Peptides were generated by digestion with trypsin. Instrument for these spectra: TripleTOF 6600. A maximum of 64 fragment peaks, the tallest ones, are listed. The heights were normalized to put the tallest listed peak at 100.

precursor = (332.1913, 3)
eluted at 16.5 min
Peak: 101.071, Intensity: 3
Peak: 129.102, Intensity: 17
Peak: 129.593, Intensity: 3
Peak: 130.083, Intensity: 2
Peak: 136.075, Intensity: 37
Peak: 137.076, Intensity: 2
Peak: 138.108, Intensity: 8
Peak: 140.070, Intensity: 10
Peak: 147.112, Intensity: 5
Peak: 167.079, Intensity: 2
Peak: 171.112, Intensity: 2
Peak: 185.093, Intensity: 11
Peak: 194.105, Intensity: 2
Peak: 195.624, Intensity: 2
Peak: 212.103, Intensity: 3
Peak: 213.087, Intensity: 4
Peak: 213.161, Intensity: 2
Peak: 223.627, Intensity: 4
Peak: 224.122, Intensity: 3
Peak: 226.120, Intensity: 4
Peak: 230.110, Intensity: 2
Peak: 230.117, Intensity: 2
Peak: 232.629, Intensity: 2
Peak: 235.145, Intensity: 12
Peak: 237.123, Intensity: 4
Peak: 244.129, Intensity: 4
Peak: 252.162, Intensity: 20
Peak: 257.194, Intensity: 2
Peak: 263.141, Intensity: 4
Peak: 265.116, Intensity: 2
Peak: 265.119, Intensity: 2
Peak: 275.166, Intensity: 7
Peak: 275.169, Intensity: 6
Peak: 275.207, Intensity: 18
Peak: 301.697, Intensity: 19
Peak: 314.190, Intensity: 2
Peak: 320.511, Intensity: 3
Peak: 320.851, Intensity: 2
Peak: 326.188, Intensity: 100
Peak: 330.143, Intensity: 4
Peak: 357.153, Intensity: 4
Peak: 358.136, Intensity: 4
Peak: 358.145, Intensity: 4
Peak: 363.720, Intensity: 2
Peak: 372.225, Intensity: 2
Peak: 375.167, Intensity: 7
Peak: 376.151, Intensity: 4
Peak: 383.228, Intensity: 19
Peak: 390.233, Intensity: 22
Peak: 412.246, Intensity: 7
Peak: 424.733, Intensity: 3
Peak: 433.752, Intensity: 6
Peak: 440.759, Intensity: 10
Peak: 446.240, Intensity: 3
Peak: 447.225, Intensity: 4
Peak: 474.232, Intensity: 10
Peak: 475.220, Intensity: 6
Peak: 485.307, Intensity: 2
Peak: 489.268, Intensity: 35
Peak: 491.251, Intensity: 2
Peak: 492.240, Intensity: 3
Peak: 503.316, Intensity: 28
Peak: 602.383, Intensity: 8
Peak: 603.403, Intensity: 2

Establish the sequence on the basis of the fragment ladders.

The neutral mass of the precursor (m/z 332.1913, 3+) is 993.552 Da.

For the y series, read from the C-terminus and start from water plus a proton (19.018):
y1 147.112: +128.094 = K
y2 275.207: +128.095 = K
y3 390.233: +115.026 = D
y4 503.316: +113.083 = L/I
y5 602.383: +99.067 = V
Remaining mass between the last y ion and MH+: 392.18 = residues not identified by this step

b ions: N-terminus first, starting mass one proton (1.007):
b2 230.117: +229.110 = a gap, perhaps Q + T
b4 492.240: +262.123 = a gap, perhaps V + Y

The complement of y 602.383 lies 163.07 from b 230.117: Y

Together the steps give (229.110 Da)YVLDKK, with each open stretch written as its mass. Leu and Ile weigh the same, so both are written L.

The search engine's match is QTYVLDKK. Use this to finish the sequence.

The gap of 229.110 is QT, calculated 229.106.
The whole peptide comes to 993.549 Da, against 993.552 measured.

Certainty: high, 99%
Peaks accounted for: 147.112 y1, 275.207 y2, 138.108 y2 2+, 390.233 y3, 195.624 y3 2+, 503.316 y4, 252.162 y4 2+, 602.383 y5, 301.697 y5 2+, 383.228 y6 2+, 433.752 y7 2+, 230.117 b2, 492.240 b4, 424.733 b7 2+, 129.102 y1-H2O, 130.083 y1-NH3, 257.194 y2-H2O, 129.593 y2-NH3 2+, 372.225 y3-H2O, 485.307 y4-H2O, 212.103 b2-H2O, 213.087 b2-NH3, 375.167 b3-H2O, 376.151 b3-NH3, 474.232 b4-H2O, 475.220 b4-NH3, 101.071 a1, 326.188 prec-H2O 3+, 213.161 internal VL, 235.145 internal YV-CO, 237.123 internal TY-CO, 244.129 internal DK, 263.141 internal YV, 265.119 internal TY, 491.251 internal YVLD, 136.075 imm(Y), 137.076 imm(Y) 13C